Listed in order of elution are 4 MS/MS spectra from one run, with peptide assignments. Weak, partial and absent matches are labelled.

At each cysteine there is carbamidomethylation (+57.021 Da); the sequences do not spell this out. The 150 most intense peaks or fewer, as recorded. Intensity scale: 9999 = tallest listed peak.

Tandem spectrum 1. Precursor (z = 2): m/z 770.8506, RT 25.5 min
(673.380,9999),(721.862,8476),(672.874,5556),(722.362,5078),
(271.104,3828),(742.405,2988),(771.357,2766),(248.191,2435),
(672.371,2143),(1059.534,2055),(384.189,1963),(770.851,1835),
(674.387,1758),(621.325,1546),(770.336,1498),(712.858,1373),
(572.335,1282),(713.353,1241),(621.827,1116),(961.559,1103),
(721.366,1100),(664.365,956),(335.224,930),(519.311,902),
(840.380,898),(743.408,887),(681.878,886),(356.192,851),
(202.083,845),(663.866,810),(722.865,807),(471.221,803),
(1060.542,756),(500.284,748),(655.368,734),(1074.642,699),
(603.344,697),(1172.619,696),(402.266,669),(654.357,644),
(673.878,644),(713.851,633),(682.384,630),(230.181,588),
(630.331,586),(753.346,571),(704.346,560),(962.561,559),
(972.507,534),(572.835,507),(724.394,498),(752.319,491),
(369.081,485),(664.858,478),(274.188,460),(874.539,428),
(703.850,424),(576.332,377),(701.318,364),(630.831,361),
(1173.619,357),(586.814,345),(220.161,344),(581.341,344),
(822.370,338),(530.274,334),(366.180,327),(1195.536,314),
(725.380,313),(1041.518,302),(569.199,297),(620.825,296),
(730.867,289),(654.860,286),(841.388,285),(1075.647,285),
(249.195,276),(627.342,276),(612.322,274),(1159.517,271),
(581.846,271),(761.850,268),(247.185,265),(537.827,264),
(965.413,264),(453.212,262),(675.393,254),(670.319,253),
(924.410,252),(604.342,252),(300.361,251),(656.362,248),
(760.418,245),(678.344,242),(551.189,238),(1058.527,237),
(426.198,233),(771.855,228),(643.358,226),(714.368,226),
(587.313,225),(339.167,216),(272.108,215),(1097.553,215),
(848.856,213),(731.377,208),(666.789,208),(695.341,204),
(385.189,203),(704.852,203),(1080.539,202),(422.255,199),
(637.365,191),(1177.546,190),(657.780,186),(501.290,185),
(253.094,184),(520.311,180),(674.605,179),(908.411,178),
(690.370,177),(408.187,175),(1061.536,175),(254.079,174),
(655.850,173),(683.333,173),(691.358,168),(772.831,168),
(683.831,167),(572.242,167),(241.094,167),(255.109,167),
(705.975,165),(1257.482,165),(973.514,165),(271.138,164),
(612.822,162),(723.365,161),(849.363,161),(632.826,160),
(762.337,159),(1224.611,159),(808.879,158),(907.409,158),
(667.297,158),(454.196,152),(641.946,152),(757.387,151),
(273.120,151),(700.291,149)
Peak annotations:
248.191,y2+
335.224,y3+
422.255,y4+
519.311,y5+
576.332,y6+
673.380,y7+
840.380,y8+
972.507,y9+
1059.534,y10+
530.274,y10++
1172.619,y11+
586.814,y11++
670.319,y12++
202.083,b2+
369.081,b3+
569.199,b5+
701.318,b6+
230.181,y2-H2O+
655.368,y7-H2O+
656.362,y7-NH3+
742.405,y8-H3PO4+
822.370,y8-H2O+
961.559,y10-H3PO4+
1041.518,y10-H2O+
1074.642,y11-H3PO4+
537.827,y11-H3PO4++
621.325,y12-H3PO4++
678.344,y13-H3PO4++
271.104,b3-H3PO4+
384.189,b4-H3PO4+
471.221,b5-H3PO4+
551.189,b5-H2O+
603.344,b6-H3PO4+
924.410,b9-H3PO4+
1195.536,b12-H3PO4+
721.862,precursor-H3PO4++
761.850,precursor-H2O++
762.337,precursor-NH3++
770.851,precursor++
220.161,int(SK[Label:2H(4)])
339.167,int(PGPS)
426.198,int(PGPSS)
249.195,y2+ M+1
272.108,b3-H3PO4+ M+1
385.189,b4-H3PO4+ M+1
520.311,y5+ M+1
587.313,y11++ M+1
604.342,b6-H3PO4+ M+1
621.827,y12-H3PO4++ M+1
674.387,y7+ M+1
675.393,y7+ M+2
722.362,precursor-H3PO4++ M+1
722.865,precursor-H3PO4++ M+2
723.365,precursor-H3PO4++ M+3
743.408,y8-H3PO4+ M+1
771.357,precursor++ M+1
771.855,precursor++ M+2
841.388,y8+ M+1
962.561,y10-H3PO4+ M+1
973.514,y9+ M+1
1060.542,y10+ M+1
1061.536,y10+ M+2
1075.647,y11-H3PO4+ M+1
1173.619,y11+ M+1
Putative IDs:
1. SNS[Phospho]ISK[Label:2H(4)]S[Phospho]PGPSSPK[Label:2H(4)] (almost certain)

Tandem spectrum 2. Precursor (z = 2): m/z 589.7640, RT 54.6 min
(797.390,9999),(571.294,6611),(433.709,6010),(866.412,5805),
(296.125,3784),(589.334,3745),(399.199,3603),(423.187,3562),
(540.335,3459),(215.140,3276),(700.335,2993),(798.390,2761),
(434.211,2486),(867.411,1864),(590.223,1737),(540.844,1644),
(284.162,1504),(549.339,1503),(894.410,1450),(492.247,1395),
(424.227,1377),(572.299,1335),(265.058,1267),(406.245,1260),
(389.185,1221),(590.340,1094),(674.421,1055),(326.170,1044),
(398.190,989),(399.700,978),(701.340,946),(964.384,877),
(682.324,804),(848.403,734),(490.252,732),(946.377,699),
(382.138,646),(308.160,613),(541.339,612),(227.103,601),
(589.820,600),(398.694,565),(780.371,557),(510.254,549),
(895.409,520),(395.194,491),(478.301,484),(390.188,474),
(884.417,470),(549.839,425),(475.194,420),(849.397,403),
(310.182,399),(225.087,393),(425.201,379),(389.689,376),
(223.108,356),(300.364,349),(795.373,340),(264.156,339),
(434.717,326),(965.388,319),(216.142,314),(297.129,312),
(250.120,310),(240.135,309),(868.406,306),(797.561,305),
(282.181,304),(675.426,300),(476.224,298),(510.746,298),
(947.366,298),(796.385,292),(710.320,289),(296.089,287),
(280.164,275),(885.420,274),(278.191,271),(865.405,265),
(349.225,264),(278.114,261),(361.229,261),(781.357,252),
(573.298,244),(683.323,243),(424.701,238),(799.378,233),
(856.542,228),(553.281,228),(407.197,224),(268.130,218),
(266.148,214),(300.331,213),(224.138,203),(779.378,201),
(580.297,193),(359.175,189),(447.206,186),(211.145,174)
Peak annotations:
310.182,y2+
424.227,y3+
571.294,y4+
700.335,y5+
797.390,y6+
399.199,y6++
964.384,y7+
215.140,b2+
382.138,b3+
407.197,y3-NH3+
553.281,y4-H2O+
682.324,y5-H2O+
779.378,y6-H2O+
866.412,y7-H3PO4+
946.377,y7-H2O+
947.366,y7-NH3+
433.709,y7-H3PO4++
490.252,y8-H3PO4++
284.162,b3-H3PO4+
510.254,b5-H3PO4+
227.103,int(PE)
265.058,int(S[Phospho]P)
216.142,b2+ M+1
399.700,y6++ M+1
434.211,y7-H3PO4++ M+1
434.717,y7-H3PO4++ M+2
572.299,y4+ M+1
573.298,y4+ M+2
683.323,y5-H2O+ M+1
701.340,y5+ M+1
798.390,y6+ M+1
867.411,y7-H3PO4+ M+1
868.406,y7-H3PO4+ M+2
965.388,y7+ M+1
Putative IDs:
1. TLS[Phospho]PEFNER[Label:13C(6)] (almost certain)

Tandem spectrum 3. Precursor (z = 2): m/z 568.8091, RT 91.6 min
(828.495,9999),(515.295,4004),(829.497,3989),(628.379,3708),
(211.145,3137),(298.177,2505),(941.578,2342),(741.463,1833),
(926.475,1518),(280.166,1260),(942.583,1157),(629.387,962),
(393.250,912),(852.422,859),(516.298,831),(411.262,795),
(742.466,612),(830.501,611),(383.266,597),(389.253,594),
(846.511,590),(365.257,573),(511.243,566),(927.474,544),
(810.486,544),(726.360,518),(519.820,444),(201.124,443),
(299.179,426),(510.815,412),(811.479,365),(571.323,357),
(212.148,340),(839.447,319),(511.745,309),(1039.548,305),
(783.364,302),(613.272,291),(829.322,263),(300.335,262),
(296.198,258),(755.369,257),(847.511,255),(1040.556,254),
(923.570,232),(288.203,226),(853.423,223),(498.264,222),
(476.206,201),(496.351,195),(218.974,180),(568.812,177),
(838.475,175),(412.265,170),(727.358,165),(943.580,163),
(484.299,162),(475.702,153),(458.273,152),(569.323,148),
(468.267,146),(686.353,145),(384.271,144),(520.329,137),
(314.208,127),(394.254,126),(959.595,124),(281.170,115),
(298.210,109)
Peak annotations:
288.203,y2+
389.253,y3+
613.272,y5+
726.360,y6+
839.447,y7+
926.475,y8+
1039.548,y9+
211.145,b2+
298.177,b3+
411.262,b4+
458.273,y4-H3PO4+
515.295,y5-H3PO4+
628.379,y6-H3PO4+
741.463,y7-H3PO4+
828.495,y8-H3PO4+
941.578,y9-H3PO4+
280.166,b3-H2O+
393.250,b4-H2O+
383.266,a4+
519.820,precursor-H3PO4++
568.812,precursor++
201.124,int(LS)
296.198,int(LSL-H2O)
314.208,int(LSL)
212.148,b2+ M+1
281.170,b3-H2O+ M+1
299.179,b3+ M+1
384.271,a4+ M+1
394.254,b4-H2O+ M+1
412.265,b4+ M+1
516.298,y5-H3PO4+ M+1
629.387,y6-H3PO4+ M+1
727.358,y6+ M+1
742.466,y7-H3PO4+ M+1
829.497,y8-H3PO4+ M+1
830.501,y8-H3PO4+ M+2
927.474,y8+ M+1
942.583,y9-H3PO4+ M+1
943.580,y9-H3PO4+ M+2
1040.556,y9+ M+1
Putative IDs:
1. PLSLIGS[Phospho]TLR (almost certain)

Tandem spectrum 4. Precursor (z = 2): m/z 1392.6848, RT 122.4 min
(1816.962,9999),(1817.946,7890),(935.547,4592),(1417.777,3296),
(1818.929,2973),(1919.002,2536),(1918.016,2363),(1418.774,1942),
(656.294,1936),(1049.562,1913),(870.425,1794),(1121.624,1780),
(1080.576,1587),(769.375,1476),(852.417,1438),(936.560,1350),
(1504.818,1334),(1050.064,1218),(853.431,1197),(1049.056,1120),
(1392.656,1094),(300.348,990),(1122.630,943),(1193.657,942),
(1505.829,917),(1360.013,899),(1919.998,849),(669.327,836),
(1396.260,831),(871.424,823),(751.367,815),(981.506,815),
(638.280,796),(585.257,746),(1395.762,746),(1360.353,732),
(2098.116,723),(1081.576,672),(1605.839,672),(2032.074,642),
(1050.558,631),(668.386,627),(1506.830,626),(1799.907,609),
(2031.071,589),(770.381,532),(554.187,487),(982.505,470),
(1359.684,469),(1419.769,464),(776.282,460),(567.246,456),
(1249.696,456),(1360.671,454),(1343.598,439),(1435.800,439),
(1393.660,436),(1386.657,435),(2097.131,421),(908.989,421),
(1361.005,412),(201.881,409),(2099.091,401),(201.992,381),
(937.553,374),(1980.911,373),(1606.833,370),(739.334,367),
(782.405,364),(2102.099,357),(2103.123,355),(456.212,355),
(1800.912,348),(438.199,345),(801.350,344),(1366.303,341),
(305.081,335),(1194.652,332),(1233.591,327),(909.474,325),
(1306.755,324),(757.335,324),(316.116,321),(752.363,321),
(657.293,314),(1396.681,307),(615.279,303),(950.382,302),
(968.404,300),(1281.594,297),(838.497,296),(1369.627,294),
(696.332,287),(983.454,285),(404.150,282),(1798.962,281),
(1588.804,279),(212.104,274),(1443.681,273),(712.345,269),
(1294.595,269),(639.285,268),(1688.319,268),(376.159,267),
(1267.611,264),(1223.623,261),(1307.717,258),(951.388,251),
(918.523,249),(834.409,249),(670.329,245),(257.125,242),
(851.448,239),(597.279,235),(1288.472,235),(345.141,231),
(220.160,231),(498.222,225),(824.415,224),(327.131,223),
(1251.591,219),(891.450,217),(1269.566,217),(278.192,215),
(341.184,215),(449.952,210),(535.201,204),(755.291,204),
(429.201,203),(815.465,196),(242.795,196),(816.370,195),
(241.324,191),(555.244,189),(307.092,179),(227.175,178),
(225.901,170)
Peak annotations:
668.386,y5+
838.497,y7+
935.547,y8+
1121.624,y9+
1249.696,y10+
1417.777,y12+
1504.818,y13+
1605.839,y14+
1816.962,y16+
908.989,y16++
1918.016,y17+
2031.071,y18+
2102.099,y19+
554.187,b5+
968.404,b9+
918.523,y8-NH3+
1588.804,y14-NH3+
851.448,y15-H2O++
1798.962,y16-H2O+
1799.907,y16-NH3+
341.184,b4-H3PO4+
456.212,b5-H3PO4+
585.257,b6-H3PO4+
656.294,b7-H3PO4+
769.375,b8-H3PO4+
870.425,b9-H3PO4+
950.382,b9-H2O+
212.104,int(PN)
227.175,int(LI)
316.116,int(DEA)
429.201,int(LDEA)
657.293,b7-H3PO4+ M+1
770.381,b8-H3PO4+ M+1
871.424,b9-H3PO4+ M+1
951.388,b9-H2O+ M+1
1122.630,y9+ M+1
1418.774,y12+ M+1
1419.769,y12+ M+2
1505.829,y13+ M+1
1506.830,y13+ M+2
1606.833,y14+ M+1
1800.912,y16-NH3+ M+1
2032.074,y18+ M+1
Putative IDs:
1. T[Phospho]GSLDEALTPNTSPAQWPGITCLIR[Label:13C(6)] (about even)
2. TGS[Phospho]LDEALTPNTSPAQWPGITCLIR[Label:13C(6)] (less likely)
Same sequence; the site is what is uncertain.

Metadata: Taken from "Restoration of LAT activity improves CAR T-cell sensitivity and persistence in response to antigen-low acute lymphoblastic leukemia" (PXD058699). Organism of origin: Homo sapiens. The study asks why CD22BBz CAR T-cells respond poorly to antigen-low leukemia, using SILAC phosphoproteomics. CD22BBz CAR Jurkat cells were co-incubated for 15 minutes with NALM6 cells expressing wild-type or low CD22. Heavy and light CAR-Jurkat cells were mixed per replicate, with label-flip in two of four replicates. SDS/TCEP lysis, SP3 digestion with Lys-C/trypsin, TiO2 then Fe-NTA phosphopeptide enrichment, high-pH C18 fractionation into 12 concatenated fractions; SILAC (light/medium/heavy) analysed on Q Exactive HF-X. Conditions of this sample: strain: Jurkat (CD22BBz CAR clone) co-incubated with NALM6; material: cells; time: 15 min co-incubation; extract: phosphopeptides (TiO2 and Fe-NTA enrichment); fraction: high pH fraction 11. enzyme=trypsin. Data were collected with HCD fragmentation on Q Exactive HF-X.